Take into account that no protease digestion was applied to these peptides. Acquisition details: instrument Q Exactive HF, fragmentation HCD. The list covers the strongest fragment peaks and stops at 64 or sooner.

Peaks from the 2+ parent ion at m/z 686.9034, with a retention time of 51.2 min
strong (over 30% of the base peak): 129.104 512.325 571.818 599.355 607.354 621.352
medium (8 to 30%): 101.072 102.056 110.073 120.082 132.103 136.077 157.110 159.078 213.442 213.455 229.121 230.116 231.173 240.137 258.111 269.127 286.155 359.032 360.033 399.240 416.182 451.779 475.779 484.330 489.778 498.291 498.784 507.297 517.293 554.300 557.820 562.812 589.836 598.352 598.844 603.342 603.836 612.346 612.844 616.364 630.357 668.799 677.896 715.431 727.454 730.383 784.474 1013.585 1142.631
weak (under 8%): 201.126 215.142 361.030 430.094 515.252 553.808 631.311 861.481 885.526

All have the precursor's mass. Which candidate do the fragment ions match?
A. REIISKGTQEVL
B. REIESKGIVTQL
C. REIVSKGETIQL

Candidate A. Tally of matched b and y ions: 15 for A, 5 for B and 6 for C.

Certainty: 99%
Peak assignments:
621.35,b11++
512.33,b4
571.82,b10++
599.36,b5
727.45,b6
612.84,b11-NH3++
612.35,b11-H2O++
399.24,b3
562.81,b10-H2O++
677.90,prec-H2O++
101.07,Imm-Q
507.30,b9++
132.10,y1
230.12,int. TQ
231.17,y2
484.33,a4
229.12,int. EV
498.78,b9-NH3++
258.11,int. QE
269.13,b2-NH3
1013.59,b9
286.16,b2
102.06,Imm-E
416.18,int. GTQE
784.47,b7
159.08,int. GT
1142.63,b10
498.29,b9-H2O++
201.13,int. IS
885.53,b8
861.48,y8